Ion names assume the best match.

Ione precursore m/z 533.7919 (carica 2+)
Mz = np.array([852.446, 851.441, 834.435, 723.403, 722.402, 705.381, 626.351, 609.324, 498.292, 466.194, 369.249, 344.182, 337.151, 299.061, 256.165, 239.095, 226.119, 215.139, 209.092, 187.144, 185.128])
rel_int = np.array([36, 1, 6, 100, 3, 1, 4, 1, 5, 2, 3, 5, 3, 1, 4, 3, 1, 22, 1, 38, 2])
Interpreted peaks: 723.403 is y6; 187.144 is a2; 852.446 is y7; 215.139 is b2; 834.435 is y7-H2O; 344.182 is b3; 498.292 is y4; 626.351 is y5; 256.165 is y2; 369.249 is y3; 185.128 is y1; 226.119 is int PQ; 609.324 is y5-NH3
Top candidate: TLEPQELAR(+10.01)
Estimated probability: 0.99
Runners-up: nothing close
Elemental formula: C39[13C]6H77N9[15N]4O16
Theoretical neutral mass: 1065.5694 Da
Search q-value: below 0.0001
Protein's organism: Homo sapiens
Observed mass: 1065.569 Da
Order not shown by the fragments: T1-L2

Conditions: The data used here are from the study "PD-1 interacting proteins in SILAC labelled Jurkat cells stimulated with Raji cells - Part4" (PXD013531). The sample was taken from Homo sapiens. Conditions of this sample: strain: Jurkat T cells with heavy-labelled Raji B cells; material: PD-1-OST affinity-purified complexes from cell lysate; extract: Strep-Tactin affinity purification. Protease for the digest: trypsin. Acquisition was done on Orbitrap Fusion Lumos. Peaks come from MaxQuant's processed lists, in which most multiply charged fragments are given as 1+.